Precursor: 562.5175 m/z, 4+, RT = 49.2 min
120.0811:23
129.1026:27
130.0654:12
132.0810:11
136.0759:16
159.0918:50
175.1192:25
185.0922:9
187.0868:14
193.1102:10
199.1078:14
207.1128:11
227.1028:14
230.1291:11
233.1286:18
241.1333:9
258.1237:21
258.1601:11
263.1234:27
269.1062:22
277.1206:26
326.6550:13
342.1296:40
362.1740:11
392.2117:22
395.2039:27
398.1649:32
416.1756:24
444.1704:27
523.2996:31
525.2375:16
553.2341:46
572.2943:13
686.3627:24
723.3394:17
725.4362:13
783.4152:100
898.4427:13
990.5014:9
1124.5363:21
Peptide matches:
1. HMFHVAWVDPEDPYKGYR [99%]
Modifications: none | Elemental formula: C105H143N27O27S | Theoretical neutral mass: 2246.0367 Da | Mass error: +1.8 ppm | Share of listed intensity explained: 75% | Backbone bonds with an ion: 12 of 17 | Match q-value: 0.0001 | Precursor neutral mass: 2246.041 Da
What each peak is: y6+ (783.4152) | imm W (159.0918) | b4+ (553.2341) | DPE internal (342.1296) | b3-H2O+ (398.1649) | y4+ (523.2996) | y3+ (395.2039) | b4++ (277.1206) | y1+ (175.1192) | b3+ (416.1756) | y5+ (686.3627) | imm F (120.0811) | b2+ (269.1062) | y6++ (392.2117) | AW internal (258.1237) | y9+ (1124.5363) | b6+ (723.3394) | imm Y (136.0759) | a4+ (525.2375) | PE-CO internal (199.1078) | PE internal (227.1028) | y7+ (898.4427) | b5++ (326.6550) | AW-CO internal (230.1291) | b6++ (362.1740)

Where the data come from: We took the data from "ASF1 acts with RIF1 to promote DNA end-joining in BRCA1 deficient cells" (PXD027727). Sample species: Homo sapiens. Recorded for this sample: strain: HEK293T; material: cells; genotype: overexpression of SFB-tagged ASF1B; treatment: bait: SFB-ASF1B; extract: tandem affinity purification. The peptides come from proteins digested with trypsin. MS2 spectra: HCD, acquired on Q Exactive HF.